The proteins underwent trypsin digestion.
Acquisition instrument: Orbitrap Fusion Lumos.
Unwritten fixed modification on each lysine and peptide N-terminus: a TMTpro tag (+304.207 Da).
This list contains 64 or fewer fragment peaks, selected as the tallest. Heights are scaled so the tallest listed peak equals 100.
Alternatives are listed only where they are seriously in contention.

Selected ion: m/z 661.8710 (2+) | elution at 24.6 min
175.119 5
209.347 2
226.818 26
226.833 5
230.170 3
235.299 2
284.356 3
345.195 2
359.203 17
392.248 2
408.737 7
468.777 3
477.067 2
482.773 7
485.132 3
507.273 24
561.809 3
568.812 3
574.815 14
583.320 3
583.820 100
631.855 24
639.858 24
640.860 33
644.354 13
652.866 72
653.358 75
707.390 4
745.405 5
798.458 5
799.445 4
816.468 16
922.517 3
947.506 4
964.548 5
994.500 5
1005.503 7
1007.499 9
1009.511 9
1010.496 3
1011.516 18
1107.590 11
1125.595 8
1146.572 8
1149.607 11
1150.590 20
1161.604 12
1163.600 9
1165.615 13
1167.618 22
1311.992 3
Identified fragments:
y1 175.119
y3 359.203
y7 816.468
y7++ 408.737
b1 392.248
b2 507.273
b4 707.390
b6++ 482.773
b8++ 574.815
y7-H2O 798.458
y7-NH3 799.445
b6-NH3 947.506
prec-H2O++ 652.866
prec-NH3++ 653.358
Interpretation: SDTVTRPSR
Probability correct: 95%
Elemental formula: C48[13C]7H96N16[15N]2O19; Calculated mass: 1321.7275 Da; Mass error: -0.0 ppm; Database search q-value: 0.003; Precursor neutral mass: 1321.727 Da; Order not shown by the fragments: T3-V4, T5-R6, P7-S8